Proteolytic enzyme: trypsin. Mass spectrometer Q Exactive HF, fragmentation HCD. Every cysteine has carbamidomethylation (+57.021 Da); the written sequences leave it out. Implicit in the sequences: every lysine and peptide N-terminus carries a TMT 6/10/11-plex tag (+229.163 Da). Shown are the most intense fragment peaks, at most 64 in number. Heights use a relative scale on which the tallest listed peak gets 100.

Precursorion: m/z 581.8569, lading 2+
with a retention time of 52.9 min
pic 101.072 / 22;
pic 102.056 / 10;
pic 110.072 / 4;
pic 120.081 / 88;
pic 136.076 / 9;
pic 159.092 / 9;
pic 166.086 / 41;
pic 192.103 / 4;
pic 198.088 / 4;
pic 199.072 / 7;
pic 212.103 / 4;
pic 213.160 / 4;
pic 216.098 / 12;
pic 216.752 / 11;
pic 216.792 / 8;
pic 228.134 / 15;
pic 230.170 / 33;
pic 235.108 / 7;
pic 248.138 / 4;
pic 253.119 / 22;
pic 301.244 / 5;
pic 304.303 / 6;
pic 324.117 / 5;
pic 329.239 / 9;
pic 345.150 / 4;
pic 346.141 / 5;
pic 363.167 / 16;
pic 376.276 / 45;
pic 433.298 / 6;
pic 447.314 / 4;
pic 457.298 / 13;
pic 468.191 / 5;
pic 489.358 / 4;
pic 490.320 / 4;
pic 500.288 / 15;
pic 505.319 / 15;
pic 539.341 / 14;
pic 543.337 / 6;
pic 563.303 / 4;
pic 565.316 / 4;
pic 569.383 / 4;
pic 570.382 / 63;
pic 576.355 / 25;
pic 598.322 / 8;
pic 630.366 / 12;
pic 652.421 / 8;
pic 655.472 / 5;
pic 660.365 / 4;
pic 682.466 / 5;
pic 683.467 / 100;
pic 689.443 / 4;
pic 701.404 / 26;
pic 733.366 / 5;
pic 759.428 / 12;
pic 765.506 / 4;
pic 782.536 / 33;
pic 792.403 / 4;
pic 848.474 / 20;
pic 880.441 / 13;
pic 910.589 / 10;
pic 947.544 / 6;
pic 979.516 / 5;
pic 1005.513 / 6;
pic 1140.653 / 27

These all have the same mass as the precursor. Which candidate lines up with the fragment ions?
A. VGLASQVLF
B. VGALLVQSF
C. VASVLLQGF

Select B (VGALLVQSF). The b and y ions that match come to 3 for A, 8 for B and 2 for C.

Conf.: 99%
Ion assignments: {"Imm-Q": 101.07, "Imm-F": 120.08, "y1": 166.09, "internal-QS-H2O": 198.09, "internal-LV": 213.16, "internal-QS": 216.10, "internal-VQ": 228.13, "tag ion": 230.17, "y2-H2O": 235.11, "y2": 253.12, "a1": 301.24, "b1": 329.24, "y3-H2O": 363.17, "b3": 457.30, "b4": 570.38, "a5": 655.47, "b5": 683.47, "b6": 782.54, "b7": 910.59}